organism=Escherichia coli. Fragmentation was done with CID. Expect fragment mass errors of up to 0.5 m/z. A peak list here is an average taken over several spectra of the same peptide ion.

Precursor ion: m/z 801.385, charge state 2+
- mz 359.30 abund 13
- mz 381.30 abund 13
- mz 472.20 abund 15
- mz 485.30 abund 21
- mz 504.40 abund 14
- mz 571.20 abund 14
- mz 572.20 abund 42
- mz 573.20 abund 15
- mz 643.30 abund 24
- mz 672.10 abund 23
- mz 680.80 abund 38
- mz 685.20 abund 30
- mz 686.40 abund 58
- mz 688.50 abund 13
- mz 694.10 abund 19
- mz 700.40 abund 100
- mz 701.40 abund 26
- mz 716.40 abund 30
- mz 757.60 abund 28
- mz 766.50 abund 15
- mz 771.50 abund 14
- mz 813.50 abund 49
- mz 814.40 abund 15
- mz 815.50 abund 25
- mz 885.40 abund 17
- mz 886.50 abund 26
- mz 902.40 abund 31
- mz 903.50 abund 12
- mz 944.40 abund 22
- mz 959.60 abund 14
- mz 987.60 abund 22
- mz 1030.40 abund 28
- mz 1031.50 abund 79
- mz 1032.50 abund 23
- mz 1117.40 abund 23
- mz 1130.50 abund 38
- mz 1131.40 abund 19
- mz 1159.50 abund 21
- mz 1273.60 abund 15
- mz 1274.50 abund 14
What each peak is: 485.30 = y3, 572.20 = y4, 643.30 = y5, 700.40 = y6, 813.50 = y7, 944.40 = y8, 1031.50 = y9, 1130.50 = y10, 359.30 = b3, 472.20 = b4, 571.20 = b5, 902.40 = b8, 959.60 = b9, 1030.40 = b10, 1117.40 = b11, 885.40 = b8-NH3, 573.20 = y4 13C, 701.40 = y6 13C, 814.40 = y7 13C, 903.50 = b8 13C, 1032.50 = y9 13C, 1131.40 = y10 13C
Match: NDEIVSMLGASYFR (near certain)
PTMs: none
Chemical formula: C70H108N18O23S
Intensity explained: 61%
Cleavages seen: 9 of 13
From protein: Glucans biosynthesis protein G (mdoG, P33136)